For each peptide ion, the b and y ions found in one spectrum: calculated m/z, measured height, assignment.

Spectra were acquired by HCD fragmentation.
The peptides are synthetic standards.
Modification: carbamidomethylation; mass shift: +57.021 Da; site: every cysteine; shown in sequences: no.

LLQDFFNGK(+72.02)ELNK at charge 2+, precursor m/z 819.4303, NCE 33
-----
147.113 | 33 "y1"
227.175 | 41 "b2"
261.156 | 55 "y2"
355.234 | 17 "b3"
374.240 | 30 "y3"
470.261 | 19 "b4"
503.282 | 51 "y4"
703.398 | 15 "y5"
760.420 | 72 "y6"
874.463 | 100 "y7"
1021.531 | 95 "y8"
1168.600 | 61 "y9"
1283.627 | 96 "y10"
1411.685 | 38 "y11"
1524.769 | 8 "y12"
-----

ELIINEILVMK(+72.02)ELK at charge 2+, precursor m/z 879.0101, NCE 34
-----
147.113 | 12 "y1"
243.134 | 100 "b2"
260.197 | 8 "y2"
356.218 | 35 "b3"
389.239 | 6 "y3"
583.345 | 4 "b5"
589.356 | 26 "y4"
712.388 | 5 "b6"
720.396 | 37 "y5"
819.464 | 31 "y6"
932.549 | 51 "y7"
1045.633 | 29 "y8"
1174.675 | 15 "y9"
1288.718 | 47 "y10"
1401.802 | 26 "y11"
1514.886 | 5 "y12"
-----

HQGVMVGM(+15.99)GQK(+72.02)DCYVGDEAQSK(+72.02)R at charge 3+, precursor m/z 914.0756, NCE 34
-----
175.119 | 22 "y1"
266.125 | 14 "b2"
323.146 | 4 "b3"
375.235 | 5 "y2"
422.215 | 18 "b4"
462.267 | 13 "y3"
553.255 | 22 "b5"
590.326 | 12 "y4"
652.324 | 25 "b6"
661.363 | 17 "y5"
709.345 | 8 "b7"
790.405 | 22 "y6"
856.380 | 11 "b8"
905.432 | 18 "y7"
962.454 | 100 "y8"
1041.460 | 10 "b10"
1061.522 | 48 "y9"
1224.585 | 17 "y10"
-----

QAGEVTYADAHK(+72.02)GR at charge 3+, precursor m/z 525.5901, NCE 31
-----
175.119 | 75 "y1"
200.103 | 4 "b2"
232.140 | 13 "y2"
285.161 | 27 "y4^2+"
320.680 | 22 "y5^2+"
378.193 | 15 "y6^2+"
413.712 | 21 "y7^2+"
432.257 | 24 "y3"
495.244 | 41 "y8^2+"
545.767 | 31 "y9^2+"
569.315 | 13 "y4"
595.302 | 14 "y10^2+"
640.353 | 25 "y5"
688.334 | 10 "y12^2+"
700.826 | 2 "b13^2+"
755.379 | 30 "y6"
820.384 | 100 "b8"
826.417 | 37 "y7"
935.411 | 1 "b9"
989.480 | 22 "y8"
1090.528 | 17 "y9"
-----

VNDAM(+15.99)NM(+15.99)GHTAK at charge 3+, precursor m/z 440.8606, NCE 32
-----
147.113 | 61 "y1"
214.119 | 45 "b2"
218.150 | 63 "y2"
319.198 | 100 "y3"
329.146 | 23 "b3"
387.682 | 23 "y7^2+"
456.257 | 27 "y4"
461.199 | 80 "y8^2+"
496.718 | 42 "y9^2+"
513.278 | 83 "y5"
547.218 | 16 "b5"
554.232 | 75 "y10^2+"
611.253 | 59 "y11^2+"
660.313 | 35 "y6"
661.261 | 9 "b6"
774.356 | 84 "y7"
921.392 | 24 "y8"
992.429 | 24 "y9"
1107.456 | 6 "y10"
-----

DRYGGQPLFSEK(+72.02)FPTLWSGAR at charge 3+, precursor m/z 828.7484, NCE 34
-----
175.119 | 25 "y1"
387.680 | 4 "b7^2+"
390.210 | 11 "y4"
444.240 | 10 "y8^2+"
549.242 | 5 "b5"
576.289 | 17 "y5"
677.300 | 40 "b6"
689.373 | 12 "y6"
790.421 | 12 "y7"
887.473 | 100 "y8"
1034.542 | 38 "y9"
1121.537 | 4 "b10"
1234.658 | 12 "y10"
1250.580 | 13 "b11"
1450.696 | 18 "b12"
1450.733 | 18 "y12"
1597.765 | 10 "b13"
1597.801 | 10 "y13"
-----

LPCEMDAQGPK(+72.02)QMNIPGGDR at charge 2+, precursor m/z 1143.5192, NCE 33
-----
175.119 | 18 "y1"
211.144 | 6 "b2"
347.167 | 2 "y3"
404.189 | 6 "y4"
501.242 | 100 "y5"
614.326 | 8 "y6"
728.369 | 12 "y7"
859.409 | 14 "y8"
987.468 | 11 "y9"
998.950 | 2 "b18^2+"
1002.402 | 5 "b9"
1284.636 | 18 "y11"
1341.658 | 48 "y12"
1469.717 | 9 "y13"
1540.754 | 13 "y14"
1655.781 | 9 "y15"
1786.821 | 5 "y16"
-----

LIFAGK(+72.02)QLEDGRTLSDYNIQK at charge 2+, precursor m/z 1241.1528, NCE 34
-----
147.113 | 18 "y1"
227.175 | 100 "b2"
275.171 | 32 "y2"
374.244 | 35 "b3"
388.255 | 19 "y3"
445.281 | 13 "b4"
502.298 | 15 "y4"
502.302 | 15 "b5"
665.362 | 19 "y5"
702.419 | 10 "b6"
830.477 | 6 "b7"
867.421 | 4 "y7"
1294.675 | 41 "y11"
1409.702 | 12 "y12"
1538.745 | 6 "y13"
1651.829 | 15 "y14"
1779.887 | 11 "y15"
1816.944 | 28 "b16"
-----